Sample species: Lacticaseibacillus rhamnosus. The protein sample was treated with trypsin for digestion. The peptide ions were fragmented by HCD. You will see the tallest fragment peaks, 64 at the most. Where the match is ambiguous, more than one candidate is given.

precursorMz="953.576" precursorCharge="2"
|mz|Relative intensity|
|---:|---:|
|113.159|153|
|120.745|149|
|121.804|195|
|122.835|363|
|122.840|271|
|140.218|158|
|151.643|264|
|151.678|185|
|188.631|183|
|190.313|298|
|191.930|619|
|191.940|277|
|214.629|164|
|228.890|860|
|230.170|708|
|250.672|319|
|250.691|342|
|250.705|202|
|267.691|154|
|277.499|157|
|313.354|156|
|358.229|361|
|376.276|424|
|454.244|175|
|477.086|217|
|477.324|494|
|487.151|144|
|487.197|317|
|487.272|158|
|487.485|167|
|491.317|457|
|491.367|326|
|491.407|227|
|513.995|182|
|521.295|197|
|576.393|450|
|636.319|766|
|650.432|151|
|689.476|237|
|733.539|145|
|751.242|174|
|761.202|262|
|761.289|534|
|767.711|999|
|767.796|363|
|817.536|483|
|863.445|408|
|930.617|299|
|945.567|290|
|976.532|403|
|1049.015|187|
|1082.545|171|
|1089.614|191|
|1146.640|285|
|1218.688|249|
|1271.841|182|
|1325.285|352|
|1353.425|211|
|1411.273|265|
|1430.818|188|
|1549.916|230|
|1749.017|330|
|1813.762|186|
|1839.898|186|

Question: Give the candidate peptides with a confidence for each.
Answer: [+229.1629]-QYDLNLLGALVTK[+229.1629]
Posterior probability: 99%

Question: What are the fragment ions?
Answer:
y1 +K[+229.1629] 376.276
y2 +T 477.324
y3 +V 576.393
y4 +L 689.476
y6 +GA 817.536
y7 +L 930.617
b1 +[+229.1629]-Q 358.229
b2 +Y 521.295
b3 +D 636.319
b5 +LN 863.445
b6 +L 976.532
b7 +L 1089.614
b8 +G 1146.640
tag ion 230.170